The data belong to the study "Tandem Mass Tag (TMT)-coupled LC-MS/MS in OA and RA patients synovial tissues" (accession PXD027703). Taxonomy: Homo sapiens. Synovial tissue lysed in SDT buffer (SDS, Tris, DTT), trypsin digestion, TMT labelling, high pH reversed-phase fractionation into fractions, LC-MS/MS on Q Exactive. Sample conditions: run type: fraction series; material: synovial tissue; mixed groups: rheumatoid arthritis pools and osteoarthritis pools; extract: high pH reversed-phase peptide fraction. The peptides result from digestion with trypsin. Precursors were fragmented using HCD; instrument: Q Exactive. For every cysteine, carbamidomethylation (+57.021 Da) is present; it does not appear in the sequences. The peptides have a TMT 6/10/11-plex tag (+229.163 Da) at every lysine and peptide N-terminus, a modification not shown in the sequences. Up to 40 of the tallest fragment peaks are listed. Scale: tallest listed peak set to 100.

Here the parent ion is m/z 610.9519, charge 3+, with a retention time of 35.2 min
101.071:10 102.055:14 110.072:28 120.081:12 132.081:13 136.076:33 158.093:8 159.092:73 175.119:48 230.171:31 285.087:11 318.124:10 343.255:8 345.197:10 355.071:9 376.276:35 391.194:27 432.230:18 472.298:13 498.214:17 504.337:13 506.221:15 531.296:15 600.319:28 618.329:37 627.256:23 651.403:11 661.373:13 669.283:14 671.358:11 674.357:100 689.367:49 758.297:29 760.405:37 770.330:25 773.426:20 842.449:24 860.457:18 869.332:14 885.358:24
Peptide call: DSVSAAWDTYDTDR, probability 0.99
Mods: only the fixed ones
Theoretical neutral mass: 1829.8271 Da
Explained intensity: 54%
Bond coverage: 12 of 13
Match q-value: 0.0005
Protein: Reticulocalbin-3 (RCN3, Q96D15)
Protein positions: 116-129
Protein's organism: Homo sapiens
Precursor neutral mass: 1829.834 Da
Assignments: 136.076 imm Y, 158.093 y1-NH3, 159.092 imm W, 175.119 y1, 230.171 cleaved tag, 345.197 b1, 391.194 y3, 432.230 b2, 506.221 y4, 531.296 b3, 600.319 b4-H2O, 618.329 b4, 661.373 a5, 669.283 y5, 671.358 b5-H2O, 689.367 b5, 760.405 b6, 770.330 y6, 885.358 y7